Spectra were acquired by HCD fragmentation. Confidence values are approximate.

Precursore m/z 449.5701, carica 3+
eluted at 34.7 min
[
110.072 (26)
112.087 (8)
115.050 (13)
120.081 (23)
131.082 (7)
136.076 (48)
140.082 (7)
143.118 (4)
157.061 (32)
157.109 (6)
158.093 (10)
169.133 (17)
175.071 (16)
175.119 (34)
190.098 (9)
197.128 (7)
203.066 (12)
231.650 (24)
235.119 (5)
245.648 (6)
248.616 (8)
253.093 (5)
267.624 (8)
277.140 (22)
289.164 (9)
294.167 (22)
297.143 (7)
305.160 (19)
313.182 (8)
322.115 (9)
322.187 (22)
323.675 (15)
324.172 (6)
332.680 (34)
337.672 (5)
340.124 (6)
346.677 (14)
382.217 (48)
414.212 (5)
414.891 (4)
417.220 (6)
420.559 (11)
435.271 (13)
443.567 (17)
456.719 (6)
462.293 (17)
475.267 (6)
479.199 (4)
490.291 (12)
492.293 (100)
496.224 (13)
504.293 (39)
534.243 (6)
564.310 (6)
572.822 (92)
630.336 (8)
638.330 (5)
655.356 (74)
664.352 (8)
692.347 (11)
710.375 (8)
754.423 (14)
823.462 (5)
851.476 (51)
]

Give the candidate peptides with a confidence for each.
SDHRPVYGLFR, probability 0.99

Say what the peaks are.
Imm-H 110.072; Imm-R-NH3 112.087; Imm-F 120.081; Imm-Y 136.076; y1-H2O 157.109; y1-NH3 158.093; int(PV-CO) 169.133; a2 175.071; y1 175.119; int(PV) 197.128; b2 203.066; b4++ 248.616; int(DH) 253.093; int(HR) 294.167; b5++ 297.143; y2-NH3 305.160; b3-H2O 322.115; y2 322.187; b6-H2O++ 337.672; b3 340.124; b6++ 346.677; y9+++ 382.217; y10+++ 420.559; y3 435.271; parent-H2O+++ 443.567; b8++ 456.719; y4-NH3 475.267; b4-NH3 479.199; int(HRPV) 490.291; y4 492.293; b4 496.224; y8++ 504.293; y9-NH3++ 564.310; y9++ 572.822; y10++ 630.336; y5-NH3 638.330; y5 655.356; a6 664.352; b6 692.347; y6 754.423; y7 851.476